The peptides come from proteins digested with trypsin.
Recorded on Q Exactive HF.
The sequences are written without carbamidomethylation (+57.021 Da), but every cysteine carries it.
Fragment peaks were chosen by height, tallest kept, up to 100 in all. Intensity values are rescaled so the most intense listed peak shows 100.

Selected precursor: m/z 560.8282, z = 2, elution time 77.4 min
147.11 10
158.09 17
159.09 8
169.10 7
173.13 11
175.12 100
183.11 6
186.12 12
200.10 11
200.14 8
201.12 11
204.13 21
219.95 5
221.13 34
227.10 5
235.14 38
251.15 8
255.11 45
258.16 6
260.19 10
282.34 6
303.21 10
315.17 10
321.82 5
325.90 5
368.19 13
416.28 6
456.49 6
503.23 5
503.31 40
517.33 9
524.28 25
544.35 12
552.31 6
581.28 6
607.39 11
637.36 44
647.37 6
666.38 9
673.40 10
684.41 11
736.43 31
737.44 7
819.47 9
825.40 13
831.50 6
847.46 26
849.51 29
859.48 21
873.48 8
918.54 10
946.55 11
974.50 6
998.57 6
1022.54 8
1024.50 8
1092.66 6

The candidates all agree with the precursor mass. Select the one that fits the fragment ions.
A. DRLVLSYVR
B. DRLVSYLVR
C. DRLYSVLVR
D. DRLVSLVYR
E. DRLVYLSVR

Chosen: A (DRLVLSYVR). The number of matched b and y ions is 9 for A, 7 for B, 6 for C, 7 for D and 7 for E.

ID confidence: almost certain
Peak identities: 158.09 -> y(1)-17 | 173.13 -> int LS-28 | 175.12 -> y(1) | 183.11 -> int LS-18 | 201.12 -> int LS | 255.11 -> b(2)-17 | 368.19 -> b(3)-17 | 503.31 -> y(8)(2+) | 524.28 -> y(4) | 552.31 -> prec-17(2+) | 637.36 -> y(5) | 666.38 -> b(6)-18 | 684.41 -> b(6) | 736.43 -> y(6) | 819.47 -> a(7) | 831.50 -> y(7)-18 | 847.46 -> b(7) | 849.51 -> y(7) | 918.54 -> a(8) | 946.55 -> b(8)